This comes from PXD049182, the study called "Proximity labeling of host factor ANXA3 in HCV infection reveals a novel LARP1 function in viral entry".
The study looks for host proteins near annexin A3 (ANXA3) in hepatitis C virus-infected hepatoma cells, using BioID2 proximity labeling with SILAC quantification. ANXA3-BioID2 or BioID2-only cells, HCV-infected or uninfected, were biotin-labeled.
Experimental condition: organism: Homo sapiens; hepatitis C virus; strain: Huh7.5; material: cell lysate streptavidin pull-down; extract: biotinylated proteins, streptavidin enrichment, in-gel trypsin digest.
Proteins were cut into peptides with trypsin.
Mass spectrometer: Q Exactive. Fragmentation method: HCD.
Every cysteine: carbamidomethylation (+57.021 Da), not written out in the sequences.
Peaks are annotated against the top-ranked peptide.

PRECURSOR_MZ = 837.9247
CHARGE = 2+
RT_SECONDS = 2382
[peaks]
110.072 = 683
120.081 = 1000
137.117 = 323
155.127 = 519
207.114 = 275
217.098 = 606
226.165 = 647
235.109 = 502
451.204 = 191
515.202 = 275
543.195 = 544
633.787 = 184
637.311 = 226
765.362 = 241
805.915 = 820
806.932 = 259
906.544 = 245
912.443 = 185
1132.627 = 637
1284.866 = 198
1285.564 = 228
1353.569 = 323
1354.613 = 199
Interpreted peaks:
- 110.072: immonium H
- 137.117: y1-18
- 155.127: y1
- 226.165: y2
- 515.202: a5
- 543.195: b5
- 805.915: precursor-64^2
- 906.544: y10
- 1132.627: y12
Ranking: {"SNM[+15.9949]GHPEPASGLAALAK[+8.0142]": 0.85, "anything else": 0.15}
PTMs: oxidation on M3 and a heavy SILAC label on K17; Molecular formula: C64[13C]6H115N19[15N]2O24S; Calculated monoisotopic mass: 1673.8287 Da; Matched intensity: 50%; Cleavages seen: 4 of 16; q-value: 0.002